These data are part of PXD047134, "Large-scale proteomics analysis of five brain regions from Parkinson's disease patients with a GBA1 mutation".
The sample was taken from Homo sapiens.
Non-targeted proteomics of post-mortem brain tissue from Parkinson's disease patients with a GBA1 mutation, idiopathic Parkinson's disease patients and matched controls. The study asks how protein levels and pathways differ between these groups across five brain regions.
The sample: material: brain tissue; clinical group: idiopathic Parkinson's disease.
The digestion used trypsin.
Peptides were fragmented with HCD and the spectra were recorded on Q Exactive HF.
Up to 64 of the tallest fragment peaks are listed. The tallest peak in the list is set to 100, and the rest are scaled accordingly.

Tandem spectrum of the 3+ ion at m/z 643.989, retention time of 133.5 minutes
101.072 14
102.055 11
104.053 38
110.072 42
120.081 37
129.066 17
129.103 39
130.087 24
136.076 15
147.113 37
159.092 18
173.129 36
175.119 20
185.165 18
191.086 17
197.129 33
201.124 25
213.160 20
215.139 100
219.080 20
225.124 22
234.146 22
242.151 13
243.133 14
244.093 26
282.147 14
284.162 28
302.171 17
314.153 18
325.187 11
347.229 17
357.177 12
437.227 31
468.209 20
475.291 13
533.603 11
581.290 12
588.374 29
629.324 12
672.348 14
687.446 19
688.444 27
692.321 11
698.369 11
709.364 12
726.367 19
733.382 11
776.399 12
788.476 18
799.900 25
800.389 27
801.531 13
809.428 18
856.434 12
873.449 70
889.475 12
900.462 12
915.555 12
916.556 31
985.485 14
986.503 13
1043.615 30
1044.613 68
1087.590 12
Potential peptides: {"MSIFGHSMGGHGALICALK": "90%"}
Molecular formula: C84H136N24O22S3
Monoisotopic mass: 1928.9423 Da
Intensity explained: 27%
Protein match: S-formylglutathione hydrolase (ESD, P10768)
Position in protein: 143-161
Taxon: Homo sapiens
Measured neutral mass: 1928.945 Da
What each peak is:
104.053,imm M
110.072,imm H
120.081,imm F
129.103,y1-H2O
130.087,y1-NH3
147.113,y1
191.086,a2
219.080,b2
242.151,int. GAL
314.153,b3-H2O
533.603,y16+++
629.324,y13++
692.321,b14++
726.367,y15++
788.476,y8
799.900,y16++
856.434,y17++